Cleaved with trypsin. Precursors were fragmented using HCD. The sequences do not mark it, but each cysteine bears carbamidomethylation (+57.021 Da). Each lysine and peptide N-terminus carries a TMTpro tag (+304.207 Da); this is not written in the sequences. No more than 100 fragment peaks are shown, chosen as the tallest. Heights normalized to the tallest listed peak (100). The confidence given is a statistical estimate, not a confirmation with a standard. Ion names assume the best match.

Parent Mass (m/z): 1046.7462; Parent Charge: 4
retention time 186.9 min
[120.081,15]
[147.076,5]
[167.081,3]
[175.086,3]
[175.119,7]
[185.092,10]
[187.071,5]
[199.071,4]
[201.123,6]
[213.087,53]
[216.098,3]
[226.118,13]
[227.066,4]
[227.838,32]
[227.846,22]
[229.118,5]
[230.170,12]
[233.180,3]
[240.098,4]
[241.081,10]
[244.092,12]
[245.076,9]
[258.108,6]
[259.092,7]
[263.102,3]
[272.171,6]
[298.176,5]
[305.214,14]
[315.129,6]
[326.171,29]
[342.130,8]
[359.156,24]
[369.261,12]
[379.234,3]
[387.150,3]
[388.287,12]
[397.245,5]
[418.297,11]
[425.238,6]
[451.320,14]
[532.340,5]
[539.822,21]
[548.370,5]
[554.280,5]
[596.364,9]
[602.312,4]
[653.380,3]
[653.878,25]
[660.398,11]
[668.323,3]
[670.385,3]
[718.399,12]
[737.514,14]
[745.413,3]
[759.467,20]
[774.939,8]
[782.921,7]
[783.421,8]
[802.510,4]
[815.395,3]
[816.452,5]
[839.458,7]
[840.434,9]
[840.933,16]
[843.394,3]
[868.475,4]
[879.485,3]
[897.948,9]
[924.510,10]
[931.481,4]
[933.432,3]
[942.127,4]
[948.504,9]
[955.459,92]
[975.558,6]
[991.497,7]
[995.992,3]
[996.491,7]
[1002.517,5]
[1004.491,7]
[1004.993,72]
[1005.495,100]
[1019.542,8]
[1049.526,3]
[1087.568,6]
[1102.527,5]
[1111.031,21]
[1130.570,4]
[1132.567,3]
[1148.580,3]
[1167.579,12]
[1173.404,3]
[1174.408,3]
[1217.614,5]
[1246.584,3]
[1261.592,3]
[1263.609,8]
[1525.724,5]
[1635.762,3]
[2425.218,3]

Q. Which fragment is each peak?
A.
* 879.485 = y5
* 737.514 = b1
* 369.261 = b1++
* 539.822 = b4++
* 596.364 = b5++
* 653.878 = b6++
* 718.399 = b7++
* 782.921 = b8++
* 840.434 = b9++
* 897.948 = b10++
* 955.459 = b11++
* 1004.993 = b12++
* 1111.031 = b14++
* 1167.579 = b15++
* 187.071 = y2-NH3
* 315.129 = y3-H2O
* 948.504 = y6-H3PO4
* 1019.542 = y7-H3PO4
* 1148.580 = y8-H3PO4
* 1263.609 = y9-H3PO4
* 995.992 = b12-H2O++
* 1102.527 = b14-NH3++
* 326.171 = int PDL
* 342.130 = int PED
* 425.238 = int VPDL
* 554.280 = int PDLVE
* 668.323 = int PDLVEN
* 843.394 = int S[Phospho]KNE
* 120.081 = Imm-F
* 305.214 = tag ion
* 783.421 = b8++ isotope
* 840.933 = b9++ isotope
* 996.491 = b12-H2O++ isotope
* 1005.495 = b12++ isotope

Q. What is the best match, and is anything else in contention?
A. KPEDIDEEDDDVPDLVENFDEAS[Phospho]KNEAN (confident)

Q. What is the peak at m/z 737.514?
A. The annotation at m/z 737.514 is b1, which stands for the first residue (K), charge 1+.

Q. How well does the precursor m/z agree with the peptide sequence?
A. Error in ppm: +2.2 (calculated m/z 1046.7439).